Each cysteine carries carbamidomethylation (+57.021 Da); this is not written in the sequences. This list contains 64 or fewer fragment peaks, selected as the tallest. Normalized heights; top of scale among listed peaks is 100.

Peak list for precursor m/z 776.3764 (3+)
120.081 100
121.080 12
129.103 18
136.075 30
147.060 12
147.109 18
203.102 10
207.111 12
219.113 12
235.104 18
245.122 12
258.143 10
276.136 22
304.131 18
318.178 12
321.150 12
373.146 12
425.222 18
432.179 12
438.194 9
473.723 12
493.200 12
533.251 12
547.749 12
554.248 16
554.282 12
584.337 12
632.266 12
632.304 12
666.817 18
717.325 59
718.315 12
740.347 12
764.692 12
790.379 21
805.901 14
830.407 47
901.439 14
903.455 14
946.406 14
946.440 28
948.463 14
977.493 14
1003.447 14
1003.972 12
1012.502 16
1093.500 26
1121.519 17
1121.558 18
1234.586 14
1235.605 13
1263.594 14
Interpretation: [Delta:H(2)C(2)]-NYQEAKDAFLGSFLYEYSR (highly likely)
Source protein: Albumin (ALB, P02769); Organism: Bos taurus; Measured neutral mass: 2326.107 Da; Order not fixed by the main ion series: N1-Y2, E4-A5, K6-D7, S12-F13, Y17-R19
Ion assignments:
- imm F, 120.081
- y5, 717.325
- y6, 830.407
- imm Y, 136.075
- b8, 946.440
- b9, 1093.500
- a2, 276.136
- b2, 304.131
- y3, 425.222
- b12-H2O++, 666.817
- y9, 1121.519
- y4, 554.248
- y17++, 1012.502
- b14++, 805.901
- y16++, 948.463
- y10, 1234.586
- b11, 1263.594
- a11, 1235.605
- internal AF, 219.113
- y2-NH3, 245.122
- b8++, 473.723
- b5, 632.266
- b11++, 632.304
- b13-H2O++, 740.347
- y17-NH3++, 1003.972
- internal LGS, 258.143
- b7++, 438.194

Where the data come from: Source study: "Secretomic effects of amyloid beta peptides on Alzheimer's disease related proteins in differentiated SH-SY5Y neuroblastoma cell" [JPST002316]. Sample: Homo sapiens. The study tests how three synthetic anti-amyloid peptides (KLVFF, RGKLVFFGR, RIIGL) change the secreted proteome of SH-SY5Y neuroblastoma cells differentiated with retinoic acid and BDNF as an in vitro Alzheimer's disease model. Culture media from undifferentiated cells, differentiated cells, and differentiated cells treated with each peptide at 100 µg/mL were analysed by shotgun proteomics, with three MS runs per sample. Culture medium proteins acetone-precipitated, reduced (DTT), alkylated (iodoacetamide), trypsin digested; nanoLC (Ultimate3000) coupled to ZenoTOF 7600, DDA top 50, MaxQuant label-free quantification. Experimental condition: strain: SH-SY5Y; material: culture medium (secretome); differentiation: retinoic acid and BDNF; dose: 100 µg/mL; medium: DMEM with 10% FBS; method: nanoLC ZenoTOF 7600 DDA. The peptides result from digestion with trypsin. Fragmentation was done with HCD.